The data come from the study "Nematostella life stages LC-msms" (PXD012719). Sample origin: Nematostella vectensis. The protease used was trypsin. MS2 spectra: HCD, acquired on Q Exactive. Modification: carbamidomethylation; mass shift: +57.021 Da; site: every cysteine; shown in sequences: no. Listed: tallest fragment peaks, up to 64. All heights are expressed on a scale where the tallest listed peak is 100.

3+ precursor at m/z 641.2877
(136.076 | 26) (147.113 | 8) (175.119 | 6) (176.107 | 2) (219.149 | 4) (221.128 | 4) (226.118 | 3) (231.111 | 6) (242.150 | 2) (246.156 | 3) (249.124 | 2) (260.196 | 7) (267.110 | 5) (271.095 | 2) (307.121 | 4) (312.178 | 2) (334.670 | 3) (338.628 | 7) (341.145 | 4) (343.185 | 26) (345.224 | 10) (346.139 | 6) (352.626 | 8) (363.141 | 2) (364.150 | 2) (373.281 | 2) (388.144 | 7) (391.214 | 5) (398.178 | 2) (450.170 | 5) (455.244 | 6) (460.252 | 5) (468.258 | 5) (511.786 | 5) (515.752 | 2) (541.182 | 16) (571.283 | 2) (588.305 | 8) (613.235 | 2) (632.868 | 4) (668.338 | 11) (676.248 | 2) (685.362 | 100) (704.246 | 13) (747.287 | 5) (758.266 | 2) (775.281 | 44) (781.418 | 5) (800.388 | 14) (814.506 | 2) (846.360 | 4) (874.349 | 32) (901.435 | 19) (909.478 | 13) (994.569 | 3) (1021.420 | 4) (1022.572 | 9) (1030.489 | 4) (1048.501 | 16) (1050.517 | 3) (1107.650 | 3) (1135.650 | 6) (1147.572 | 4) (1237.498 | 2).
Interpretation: HENCYAVFTDPQDVAR
Confidence: 99%
Mods: only the fixed ones | Chemical formula: C82H120N24O28S | Calculated monoisotopic mass: 1920.8425 Da | Share of listed intensity explained: 79% | Backbone bonds with an ion: 13 of 15 | From protein: phosphoenolpyruvate carboxykinase (GTP) (NEMVEDRAFT_v1g166166, A7S416) | Order not fixed by the main ion series: H1-E2, N3-C4
Identified fragments: imm Y (136.076); y1 (175.119); internal FT-CO (221.128); internal PQ (226.118); internal FT-H2O (231.111); y2 (246.156); internal FT (249.124); b2 (267.110); b4^2 (271.095); y6-NH3^2 (334.670); internal DPQ (341.145); y6^2 (343.185); y3 (345.224); internal FTD-H2O (346.139); b5^2 (352.626); b3-H2O (363.141); internal FTD (364.150); b6^2 (388.144); y4 (460.252); y9-H2O^2 (515.752); b4 (541.182); y5-NH3 (571.283); y5 (588.305); y6-NH3 (668.338); a5 (676.248); y6 (685.362); b5 (704.246); a6 (747.287); b6 (775.281); y7 (800.388); a7 (846.360); b7 (874.349); y8 (901.435); b8 (1021.420); y9-H2O (1030.489); y9 (1048.501); y10 (1147.572); b10 (1237.498)